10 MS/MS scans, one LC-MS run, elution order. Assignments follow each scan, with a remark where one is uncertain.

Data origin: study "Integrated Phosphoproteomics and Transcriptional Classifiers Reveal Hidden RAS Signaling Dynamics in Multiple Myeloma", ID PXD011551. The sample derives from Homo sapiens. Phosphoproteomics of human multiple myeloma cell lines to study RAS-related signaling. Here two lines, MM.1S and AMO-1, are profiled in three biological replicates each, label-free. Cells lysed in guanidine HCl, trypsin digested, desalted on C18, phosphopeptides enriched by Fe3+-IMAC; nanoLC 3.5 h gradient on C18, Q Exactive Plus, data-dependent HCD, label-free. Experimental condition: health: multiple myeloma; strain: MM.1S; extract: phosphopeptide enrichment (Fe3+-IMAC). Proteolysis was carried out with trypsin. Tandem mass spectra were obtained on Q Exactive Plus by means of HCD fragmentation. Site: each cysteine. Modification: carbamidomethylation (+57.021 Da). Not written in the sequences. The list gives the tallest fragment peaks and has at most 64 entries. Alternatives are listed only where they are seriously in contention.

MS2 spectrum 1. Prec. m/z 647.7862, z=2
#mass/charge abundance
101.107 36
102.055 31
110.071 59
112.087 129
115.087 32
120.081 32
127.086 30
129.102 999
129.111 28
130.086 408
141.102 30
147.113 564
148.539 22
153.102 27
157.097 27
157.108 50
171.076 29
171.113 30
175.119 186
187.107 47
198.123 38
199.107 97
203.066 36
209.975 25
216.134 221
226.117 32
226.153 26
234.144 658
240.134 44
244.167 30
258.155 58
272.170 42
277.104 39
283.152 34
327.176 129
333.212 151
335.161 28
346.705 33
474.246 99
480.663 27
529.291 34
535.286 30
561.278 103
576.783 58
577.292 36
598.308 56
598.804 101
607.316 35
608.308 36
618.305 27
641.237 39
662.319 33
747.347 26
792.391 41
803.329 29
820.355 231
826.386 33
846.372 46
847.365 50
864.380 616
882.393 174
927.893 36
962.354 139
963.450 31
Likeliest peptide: RTS[+79.9663]FSTSDVSK - 0.75; alternatively RTSFS[+79.9663]TSDVSK - 0.10
Neutral mass: 1293.558 Da
Fragment matches for the first candidate: 101.107 K immonium; 112.087 R-NH3 immonium; 120.081 F immonium; 129.102 y1-H2O; 129.111 a1; 130.086 y1-NH3; 147.113 y1; 187.107 internal VS; 203.066 internal SD; 216.134 y2-H2O; 234.144 y2; 258.155 b2; 327.176 b3-H3PO4; 333.212 y3; 474.246 b4-H3PO4; 561.278 b5-H3PO4; 598.804 parent-H3PO4++; 618.305 y6-H2O; 641.237 b5-H2O; 662.319 b6-H3PO4; 864.380 b8-H3PO4; 962.354 b8; 963.450 b9-H3PO4

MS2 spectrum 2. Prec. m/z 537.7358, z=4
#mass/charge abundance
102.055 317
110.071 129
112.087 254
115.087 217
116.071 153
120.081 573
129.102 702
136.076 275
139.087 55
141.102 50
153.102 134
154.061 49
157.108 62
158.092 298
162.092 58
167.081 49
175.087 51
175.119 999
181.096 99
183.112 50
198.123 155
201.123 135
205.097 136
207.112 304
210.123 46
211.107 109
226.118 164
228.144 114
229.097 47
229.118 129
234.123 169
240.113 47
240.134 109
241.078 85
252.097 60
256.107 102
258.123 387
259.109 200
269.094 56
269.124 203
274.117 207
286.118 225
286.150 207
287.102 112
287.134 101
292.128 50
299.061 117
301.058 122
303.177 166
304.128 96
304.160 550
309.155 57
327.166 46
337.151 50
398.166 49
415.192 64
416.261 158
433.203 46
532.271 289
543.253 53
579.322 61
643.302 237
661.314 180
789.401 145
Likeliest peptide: RASEEEENKAS[+79.9663]EEYIQR - 0.65; alternatively RAS[+79.9663]EEEENKASEEYIQR - 0.20
Neutral mass: 2146.914 Da
Fragment matches for the first candidate: 102.055 E immonium; 112.087 R-NH3 immonium; 136.076 Y immonium; 157.108 y1-H2O; 158.092 b3++; 175.119 y1; 228.144 b2; 286.150 y2-NH3; 287.134 b5++; 303.177 y2; 416.261 y3; 579.322 y4

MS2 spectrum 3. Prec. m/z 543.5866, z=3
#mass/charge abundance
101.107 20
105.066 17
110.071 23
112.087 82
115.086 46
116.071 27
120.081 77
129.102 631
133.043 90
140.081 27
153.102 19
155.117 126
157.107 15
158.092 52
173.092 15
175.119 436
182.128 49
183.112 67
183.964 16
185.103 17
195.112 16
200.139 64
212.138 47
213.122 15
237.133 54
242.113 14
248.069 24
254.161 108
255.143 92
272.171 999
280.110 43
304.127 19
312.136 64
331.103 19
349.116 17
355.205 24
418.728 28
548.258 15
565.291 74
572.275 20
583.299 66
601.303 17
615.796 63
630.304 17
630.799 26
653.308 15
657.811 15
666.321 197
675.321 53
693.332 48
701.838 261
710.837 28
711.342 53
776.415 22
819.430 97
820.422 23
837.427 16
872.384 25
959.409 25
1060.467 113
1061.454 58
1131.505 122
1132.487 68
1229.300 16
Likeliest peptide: KATSCFPRPMT[+79.9663]PR - 0.99
Elemental formula: C66H110N21O21PS2
Calculated monoisotopic mass: 1627.7364 Da
Matched intensity: 57%
Neutral mass: 1627.738 Da
Stretches of unproven order: K1-A2, T3-C5, F6-T11
Fragment matches: 101.107 a1; 112.087 R-NH3 immonium; 120.081 F immonium; 133.043 C(cam) immonium; 157.107 y1-H2O; 158.092 y1-NH3; 173.092 internal AT; 175.119 y1; 182.128 b2-H2O; 183.112 b2-NH3; 200.139 b2; 248.069 internal SC; 254.161 y2-H2O; 255.143 y2-NH3; 272.171 y2; 349.116 internal TSC; 355.205 y3-H3PO4; 418.728 y7-H3PO4++; 548.258 b5; 572.275 y9-H3PO4++; 583.299 y5-H3PO4; 615.796 y10-H3PO4++; 630.304 b11-H3PO4++; 666.321 y11-H3PO4++; 701.838 y12-H3PO4++

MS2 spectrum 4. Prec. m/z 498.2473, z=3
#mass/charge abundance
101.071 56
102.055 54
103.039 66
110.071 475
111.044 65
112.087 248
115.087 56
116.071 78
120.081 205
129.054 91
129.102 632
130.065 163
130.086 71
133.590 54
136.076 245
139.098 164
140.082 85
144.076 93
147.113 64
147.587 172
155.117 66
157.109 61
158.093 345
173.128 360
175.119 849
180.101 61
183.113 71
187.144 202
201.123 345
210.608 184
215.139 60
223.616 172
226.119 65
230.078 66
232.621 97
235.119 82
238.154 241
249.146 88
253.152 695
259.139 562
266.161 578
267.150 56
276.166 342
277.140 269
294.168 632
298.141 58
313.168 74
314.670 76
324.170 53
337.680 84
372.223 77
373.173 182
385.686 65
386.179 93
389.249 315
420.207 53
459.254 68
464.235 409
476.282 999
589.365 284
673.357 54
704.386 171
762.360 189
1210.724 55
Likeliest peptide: RHTS[+79.9663]LNDLSLTR - 0.65; alternatively RHT[+79.9663]SLNDLSLTR - 0.30
Neutral mass: 1491.720 Da
Fragment matches for the first candidate: 110.071 H immonium; 112.087 R-NH3 immonium; 147.587 b2++; 157.109 y1-H2O; 158.093 y1-NH3; 173.128 internal LS-CO; 175.119 y1; 183.113 internal LS-H2O; 187.144 internal LT-CO; 201.123 internal LS; 215.139 internal LT; 230.078 internal ND; 232.621 b4-H3PO4++; 259.139 y2-NH3; 276.166 y2; 277.140 b2-NH3; 294.168 b2; 372.223 y3-NH3; 389.249 y3; 459.254 y4-NH3; 464.235 b4-H3PO4; 476.282 y4; 589.365 y5; 704.386 y6

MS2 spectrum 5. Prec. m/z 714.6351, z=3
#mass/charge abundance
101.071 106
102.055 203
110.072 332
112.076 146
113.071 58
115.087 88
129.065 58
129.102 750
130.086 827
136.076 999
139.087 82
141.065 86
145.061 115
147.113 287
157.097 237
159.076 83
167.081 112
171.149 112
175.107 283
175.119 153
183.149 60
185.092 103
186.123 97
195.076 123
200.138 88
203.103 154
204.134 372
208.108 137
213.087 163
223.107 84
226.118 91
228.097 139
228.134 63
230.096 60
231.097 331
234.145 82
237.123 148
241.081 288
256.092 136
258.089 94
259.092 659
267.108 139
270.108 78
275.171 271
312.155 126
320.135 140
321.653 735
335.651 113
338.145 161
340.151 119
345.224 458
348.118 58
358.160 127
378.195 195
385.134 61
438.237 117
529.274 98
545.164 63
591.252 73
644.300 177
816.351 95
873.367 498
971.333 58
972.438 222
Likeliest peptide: TTYDS[+79.9663]AEEENKENLYAGK - 0.60; alternatively TTY[+79.9663]DSAEEENKENLYAGK - 0.20
Neutral mass: 2140.883 Da
Fragment matches for the first candidate: 102.055 E immonium; 129.102 y1-H2O; 130.086 y1-NH3; 136.076 Y immonium; 147.113 y1; 175.107 a2; 185.092 b2-H2O; 186.123 y2-H2O; 203.103 b2; 204.134 y2; 275.171 y3; 438.237 y4

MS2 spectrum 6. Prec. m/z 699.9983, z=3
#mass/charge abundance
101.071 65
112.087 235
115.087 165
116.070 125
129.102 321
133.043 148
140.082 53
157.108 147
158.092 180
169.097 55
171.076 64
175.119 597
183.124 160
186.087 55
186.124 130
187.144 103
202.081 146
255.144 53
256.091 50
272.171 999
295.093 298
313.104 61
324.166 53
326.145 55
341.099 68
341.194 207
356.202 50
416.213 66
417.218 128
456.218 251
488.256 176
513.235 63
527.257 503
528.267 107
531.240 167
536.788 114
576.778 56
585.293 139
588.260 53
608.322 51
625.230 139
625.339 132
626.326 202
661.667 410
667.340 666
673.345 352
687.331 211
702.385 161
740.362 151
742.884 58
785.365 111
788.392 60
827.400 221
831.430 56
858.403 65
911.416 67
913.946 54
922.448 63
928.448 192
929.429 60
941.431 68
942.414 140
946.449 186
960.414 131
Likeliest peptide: RAQS[+79.9663]SLCLRDETLAGGQR - 0.90; alternatively RAQSS[+79.9663]LCLRDETLAGGQR - 0.05
Elemental formula: C80H141N30O32PS
Calculated monoisotopic mass: 2096.9787 Da
Matched intensity: 36%
Neutral mass: 2096.973 Da
Stretches of unproven order: R1-Q3, S5-C7, L8-R9, T12-L13, G15-Q17
Fragment matches for the first candidate: 101.071 Q immonium; 112.087 R-NH3 immonium; 133.043 C(cam) immonium; 157.108 y1-H2O; 158.092 y1-NH3; 175.119 y1; 186.087 internal AGG; 356.202 b3; 416.213 y8++; 417.218 y4; 488.256 y5; 576.778 b9++; 585.293 b10-H3PO4++; 608.322 y11++; 625.339 b6-H3PO4; 667.340 parent-H3PO4+++; 702.385 y7; 785.365 b7-H3PO4; 788.392 y14++; 831.430 y8; 922.448 y17-H3PO4++; 928.448 y9-H2O; 929.429 y9-NH3; 946.449 y9

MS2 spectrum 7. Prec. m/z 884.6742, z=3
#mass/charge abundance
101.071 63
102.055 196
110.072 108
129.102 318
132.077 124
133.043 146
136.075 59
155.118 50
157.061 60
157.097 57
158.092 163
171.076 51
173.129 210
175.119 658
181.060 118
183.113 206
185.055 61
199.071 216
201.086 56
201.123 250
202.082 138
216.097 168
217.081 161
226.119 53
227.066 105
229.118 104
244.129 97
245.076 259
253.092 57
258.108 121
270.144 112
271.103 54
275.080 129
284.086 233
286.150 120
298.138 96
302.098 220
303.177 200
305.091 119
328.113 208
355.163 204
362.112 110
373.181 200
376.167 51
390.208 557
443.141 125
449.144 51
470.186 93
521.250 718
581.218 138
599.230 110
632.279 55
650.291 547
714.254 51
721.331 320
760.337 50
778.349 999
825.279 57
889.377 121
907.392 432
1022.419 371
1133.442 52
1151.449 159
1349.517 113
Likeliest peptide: LSSNCSGVEGDVT[+79.9663]DEDEGAEMSQR - 0.60; alternatively LSSNCS[+79.9663]GVEGDVTDEDEGAEMSQR - 0.20; alternatively LSS[+79.9663]NCSGVEGDVTDEDEGAEMSQR - 0.15
Neutral mass: 2651.001 Da
Fragment matches for the first candidate: 101.071 Q immonium; 102.055 E immonium; 129.102 internal GV-CO; 133.043 C(cam) immonium; 157.097 internal GV; 158.092 y1-NH3; 173.129 a2; 175.119 y1; 183.113 b2-H2O; 201.086 internal AE; 201.123 b2; 202.082 internal SN; 216.097 internal SQ; 217.081 internal DE-CO; 226.119 internal SGV-H2O; 227.066 internal DE-H2O; 229.118 internal VE; 244.129 internal SGV; 245.076 internal DE; 258.108 internal EGA; 270.144 b3-H2O; 275.080 internal NC; 284.086 internal EGD-H2O; 286.150 y2-NH3; 302.098 internal EGD; 303.177 y2; 305.091 internal CSG; 362.112 internal SNC; 373.181 y3-NH3; 390.208 y3; 449.144 internal SSNC; 521.250 y4; 632.279 y5-H2O; 650.291 y5; 721.331 y6; 760.337 y7-H2O; 778.349 y7; 889.377 y8-H2O; 907.392 y8; 1022.419 y9; 1133.442 y10-H2O; 1349.517 y12-H3PO4

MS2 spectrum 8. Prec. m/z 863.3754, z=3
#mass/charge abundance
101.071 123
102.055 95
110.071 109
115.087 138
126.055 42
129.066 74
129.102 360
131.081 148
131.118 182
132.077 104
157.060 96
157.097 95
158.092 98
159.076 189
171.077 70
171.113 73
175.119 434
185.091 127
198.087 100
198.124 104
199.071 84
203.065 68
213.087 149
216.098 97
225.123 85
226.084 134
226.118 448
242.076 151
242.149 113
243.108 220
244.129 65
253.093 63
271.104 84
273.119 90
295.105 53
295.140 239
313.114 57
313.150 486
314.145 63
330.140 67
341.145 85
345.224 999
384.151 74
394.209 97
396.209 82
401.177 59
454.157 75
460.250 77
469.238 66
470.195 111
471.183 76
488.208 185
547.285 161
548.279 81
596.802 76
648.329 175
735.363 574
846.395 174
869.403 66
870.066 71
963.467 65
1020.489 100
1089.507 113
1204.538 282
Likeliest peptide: SANQSPQSVGSSGVDS[+79.9663]GVESTSDGLR - 0.90
Elemental formula: C98H163N32O48P
Calculated monoisotopic mass: 2587.1035 Da
Matched intensity: 75%
Neutral mass: 2587.104 Da
Stretches of unproven order: S1-A2, P6-S16, V18-E19, G24-L25
Fragment matches: 101.071 Q immonium; 102.055 E immonium; 129.102 internal VG-CO; 131.081 a2; 157.097 internal VG; 158.092 y1-NH3; 159.076 b2; 171.113 internal GL; 175.119 y1; 185.091 internal SP; 198.087 internal QS-H2O; 198.124 internal PQ-CO; 203.065 internal SD; 216.098 internal QS; 226.118 internal PQ; 243.108 internal NQ; 244.129 internal SVG; 273.119 b3; 295.140 internal QSP-H2O; 313.150 internal QSP; 314.145 internal ANQ; 330.140 internal NQS; 345.224 y3; 384.151 b4-NH3; 401.177 b4; 460.250 y4; 469.238 internal PQSVG; 470.195 b5-H2O; 471.183 b5-NH3; 488.208 b5; 547.285 y5; 648.329 y6; 735.363 y7; 846.395 y8-H2O; 963.467 y9; 1020.489 y10; 1089.507 y11-H3PO4; 1204.538 y12-H3PO4

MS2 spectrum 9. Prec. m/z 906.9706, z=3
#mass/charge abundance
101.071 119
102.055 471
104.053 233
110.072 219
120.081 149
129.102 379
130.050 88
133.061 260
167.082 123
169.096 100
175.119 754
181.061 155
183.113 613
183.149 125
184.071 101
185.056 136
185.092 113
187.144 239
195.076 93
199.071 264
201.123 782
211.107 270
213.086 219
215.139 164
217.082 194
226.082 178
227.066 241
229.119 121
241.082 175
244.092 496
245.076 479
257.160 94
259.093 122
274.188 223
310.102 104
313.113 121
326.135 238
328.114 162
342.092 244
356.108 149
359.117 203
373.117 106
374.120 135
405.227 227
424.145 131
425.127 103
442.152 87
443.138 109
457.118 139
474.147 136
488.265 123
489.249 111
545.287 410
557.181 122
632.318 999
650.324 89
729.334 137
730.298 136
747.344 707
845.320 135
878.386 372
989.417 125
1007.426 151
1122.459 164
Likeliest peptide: EVDQDDEENS[+79.9663]EEDEMDSGT[+79.9663]MVR - 0.98
Elemental formula: C97H153N27O56P2S2
Calculated monoisotopic mass: 2717.8871 Da
Matched intensity: 63%
Neutral mass: 2717.890 Da
Stretches of unproven order: E1-V2, D3-M15, S17-T19
Fragment matches: 101.071 Q immonium; 102.055 a1; 104.053 M immonium; 175.119 y1; 201.123 a2; 211.107 b2-H2O; 217.082 internal DE-CO; 227.066 internal DE-H2O; 229.119 b2; 241.082 internal EE-H2O; 244.092 internal DQ; 245.076 internal DE; 257.160 y2-NH3; 259.093 internal EE; 274.188 y2; 326.135 b3-H2O; 356.108 internal DEE-H2O; 359.117 internal DQD; 374.120 internal DEE; 405.227 y3; 457.118 internal SGT[+79.9663]M; 474.147 internal DQDD; 488.265 y4-H3PO4; 545.287 y5-H3PO4; 632.318 y6-H3PO4; 730.298 y6; 747.344 y7-H3PO4; 845.320 y7; 878.386 y8-H3PO4; 1007.426 y9-H3PO4; 1122.459 y10-H3PO4

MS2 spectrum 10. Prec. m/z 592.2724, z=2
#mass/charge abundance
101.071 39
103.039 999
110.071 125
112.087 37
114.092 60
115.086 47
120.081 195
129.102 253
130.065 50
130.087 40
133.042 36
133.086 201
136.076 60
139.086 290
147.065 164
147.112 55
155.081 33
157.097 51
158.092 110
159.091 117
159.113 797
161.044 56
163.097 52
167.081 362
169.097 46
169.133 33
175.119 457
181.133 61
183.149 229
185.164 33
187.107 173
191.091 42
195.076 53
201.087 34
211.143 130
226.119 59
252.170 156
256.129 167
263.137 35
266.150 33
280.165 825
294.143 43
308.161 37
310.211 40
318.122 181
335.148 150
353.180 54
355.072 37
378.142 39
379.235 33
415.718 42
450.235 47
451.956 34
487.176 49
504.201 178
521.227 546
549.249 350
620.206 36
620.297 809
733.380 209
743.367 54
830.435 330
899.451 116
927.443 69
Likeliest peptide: SVS[+79.9663]PLVWCR - 0.99
Elemental formula: C49H79N14O16PS
Calculated monoisotopic mass: 1182.5257 Da
Matched intensity: 49%
Neutral mass: 1182.530 Da
Stretches of unproven order: S1-V2
Fragment matches: 112.087 R-NH3 immonium; 133.042 C(cam) immonium; 158.092 y1-NH3; 159.091 W immonium; 159.113 a2; 169.097 b2-H2O; 175.119 y1; 183.149 internal PL-CO; 187.107 b2; 211.143 internal PL; 256.129 b3-H3PO4; 310.211 internal PLV; 318.122 y2-NH3; 335.148 y2; 353.180 b4-H3PO4; 378.142 internal S[+79.9663]PL; 415.718 y6++; 450.235 y7-H3PO4++; 504.201 y3-NH3; 521.227 y3; 620.297 y4; 733.380 y5; 830.435 y6; 899.451 y7-H3PO4